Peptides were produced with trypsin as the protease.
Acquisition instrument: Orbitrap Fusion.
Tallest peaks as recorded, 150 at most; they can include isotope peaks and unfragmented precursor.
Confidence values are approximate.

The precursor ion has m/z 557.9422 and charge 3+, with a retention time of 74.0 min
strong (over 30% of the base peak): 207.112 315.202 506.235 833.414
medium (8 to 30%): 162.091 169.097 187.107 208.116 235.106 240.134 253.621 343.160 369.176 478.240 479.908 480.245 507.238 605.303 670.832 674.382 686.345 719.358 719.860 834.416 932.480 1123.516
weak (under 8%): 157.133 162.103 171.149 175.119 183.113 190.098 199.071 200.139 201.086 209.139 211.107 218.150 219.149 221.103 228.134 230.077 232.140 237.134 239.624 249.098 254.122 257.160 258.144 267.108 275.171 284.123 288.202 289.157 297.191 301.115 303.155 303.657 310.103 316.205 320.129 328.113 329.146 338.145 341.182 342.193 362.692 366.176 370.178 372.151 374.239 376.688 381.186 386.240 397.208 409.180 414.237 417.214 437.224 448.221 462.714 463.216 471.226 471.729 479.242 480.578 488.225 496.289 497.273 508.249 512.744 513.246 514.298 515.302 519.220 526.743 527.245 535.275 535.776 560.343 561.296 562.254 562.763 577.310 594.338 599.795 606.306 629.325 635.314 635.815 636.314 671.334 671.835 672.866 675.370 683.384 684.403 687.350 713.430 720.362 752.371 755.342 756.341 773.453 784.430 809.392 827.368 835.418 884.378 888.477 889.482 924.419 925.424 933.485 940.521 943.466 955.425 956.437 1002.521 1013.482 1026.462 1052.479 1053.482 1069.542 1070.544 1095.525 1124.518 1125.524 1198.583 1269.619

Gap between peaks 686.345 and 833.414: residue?
The peaks are 147.069 apart, matching phenylalanine (F) with residue mass 147.068.

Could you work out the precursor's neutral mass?
1670.805 Da, found by subtracting 1.00728 from the m/z and multiplying the difference by 3.

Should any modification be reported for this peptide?
No modifications to list.

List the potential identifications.
SFPAAEHVFGDQAPAK 99%

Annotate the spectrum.
y2 = 218.150, y3 = 315.202, y4 = 386.240, y5 = 514.298, y6 = 629.325, y7 = 686.345, y8 = 833.414, y8^2 = 417.214, y9 = 932.480, y10 = 1069.542, y10^2 = 535.275, y11 = 1198.583, y11^2 = 599.795, y12 = 1269.619, y12^2 = 635.314, y13^2 = 670.832, y14^2 = 719.358, y14^3 = 479.908, b2 = 235.106, y2-18 = 200.139, y3-18 = 297.191, y5-17 = 497.273, a2 = 207.112, int PA = 169.097, int AE = 201.086, int HV-28 = 209.139, int HV = 237.134, int PAA = 240.134, int EH-18 = 249.098, int EH = 267.108, int GDQ = 301.115, int AEH = 338.145, int EHV = 366.176, int PAAE = 369.176, int GDQA = 372.151, int AAEH = 409.180, int PAAEH = 506.235, int EHVF = 513.246, int PAAEHV = 605.303, a2 M+1 = 208.116, y3 M+1 = 316.205, int PAAE M+1 = 370.178, y14^3 M+1 = 480.245, y14^3 M+2 = 480.578, int PAAEH M+1 = 507.238, y5 M+1 = 515.302, y10^2 M+1 = 535.776, int PAAEHV M+1 = 606.306, y12^2 M+1 = 635.815, y12^2 M+2 = 636.314, y13^2 M+1 = 671.334, y13^2 M+2 = 671.835, y7 M+1 = 687.350, y14^2 M+1 = 719.860, y14^2 M+2 = 720.362, y8 M+1 = 834.416, y8 M+2 = 835.418, y9 M+1 = 933.485, y10 M+1 = 1070.544
Likely also present: DVQFIQGVTPEGRPK [z=3] - b3 = 343.160, y6 = 683.384, y7 = 784.430, y9 = 940.521